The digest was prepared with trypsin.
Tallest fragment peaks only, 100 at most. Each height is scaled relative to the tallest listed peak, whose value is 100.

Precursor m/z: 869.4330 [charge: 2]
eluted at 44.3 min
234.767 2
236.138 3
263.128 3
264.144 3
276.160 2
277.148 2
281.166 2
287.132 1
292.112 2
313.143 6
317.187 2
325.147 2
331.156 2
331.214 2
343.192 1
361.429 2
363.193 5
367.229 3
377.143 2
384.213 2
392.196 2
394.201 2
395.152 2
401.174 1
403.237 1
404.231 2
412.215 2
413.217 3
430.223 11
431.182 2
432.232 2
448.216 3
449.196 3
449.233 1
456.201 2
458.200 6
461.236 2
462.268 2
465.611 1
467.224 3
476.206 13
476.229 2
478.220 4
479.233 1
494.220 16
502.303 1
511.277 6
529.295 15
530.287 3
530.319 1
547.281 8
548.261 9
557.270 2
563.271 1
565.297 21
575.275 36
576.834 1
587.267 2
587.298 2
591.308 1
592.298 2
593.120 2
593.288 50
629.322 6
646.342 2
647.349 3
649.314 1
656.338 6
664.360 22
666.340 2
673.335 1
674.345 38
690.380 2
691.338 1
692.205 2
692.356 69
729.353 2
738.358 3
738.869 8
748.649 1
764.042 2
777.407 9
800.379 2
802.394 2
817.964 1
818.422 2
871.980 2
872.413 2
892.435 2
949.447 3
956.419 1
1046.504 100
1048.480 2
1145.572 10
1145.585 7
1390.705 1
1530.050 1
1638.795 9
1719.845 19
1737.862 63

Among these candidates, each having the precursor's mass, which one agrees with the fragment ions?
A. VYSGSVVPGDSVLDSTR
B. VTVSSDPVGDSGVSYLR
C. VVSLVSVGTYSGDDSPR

Answer: A
Matched fragment ions of the b and y series: 16 for A, 1 for B and 1 for C.

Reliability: 0.99
Peak annotations:
y2: 276.160
y3: 363.193
y4: 478.220
y5: 591.308
y6: 690.380
y7: 777.407
y8: 892.435
y9: 949.447
y10: 1046.504
y11: 1145.585
y13(2+): 666.340
y15(2+): 738.358
y16: 1638.795
b5: 494.220
b6: 593.288
b7: 692.356
b11: 1048.480
y6-17: 673.335
y15-18(2+): 729.353
b5-18: 476.206
b6-18: 575.275
b7-18: 674.345
a6: 565.297
a7: 664.360
p: 1737.862
internal-SGSV: 331.156
internal-YSGS: 395.152